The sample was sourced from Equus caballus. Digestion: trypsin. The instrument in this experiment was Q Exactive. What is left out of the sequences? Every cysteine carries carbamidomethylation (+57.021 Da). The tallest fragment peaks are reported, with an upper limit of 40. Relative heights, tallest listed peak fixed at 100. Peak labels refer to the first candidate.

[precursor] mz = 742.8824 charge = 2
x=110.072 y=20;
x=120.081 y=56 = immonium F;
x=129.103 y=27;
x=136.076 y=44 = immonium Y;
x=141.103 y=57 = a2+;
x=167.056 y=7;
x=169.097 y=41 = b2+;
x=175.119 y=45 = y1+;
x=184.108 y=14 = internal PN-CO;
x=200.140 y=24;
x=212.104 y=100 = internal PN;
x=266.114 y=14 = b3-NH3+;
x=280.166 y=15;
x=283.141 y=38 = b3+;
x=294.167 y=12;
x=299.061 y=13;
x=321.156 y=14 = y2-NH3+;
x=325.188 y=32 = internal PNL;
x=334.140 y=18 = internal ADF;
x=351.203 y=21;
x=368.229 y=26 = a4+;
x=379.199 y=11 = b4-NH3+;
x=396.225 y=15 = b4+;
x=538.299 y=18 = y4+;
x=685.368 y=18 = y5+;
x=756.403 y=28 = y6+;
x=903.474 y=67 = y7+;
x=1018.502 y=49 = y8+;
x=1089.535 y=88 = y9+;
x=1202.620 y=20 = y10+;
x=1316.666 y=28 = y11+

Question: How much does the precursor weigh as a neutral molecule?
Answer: The expression (m/z − 1.00728) × 2 evaluates to 1483.750 Da.

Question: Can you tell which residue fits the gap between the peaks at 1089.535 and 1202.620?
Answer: Delta = 113.085; match: leucine or isoleucine (L/I) (residue mass 113.084).

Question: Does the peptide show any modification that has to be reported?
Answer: None.

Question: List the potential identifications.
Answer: APNLADFAFSLYR (prob. 0.99)

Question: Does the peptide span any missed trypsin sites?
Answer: None.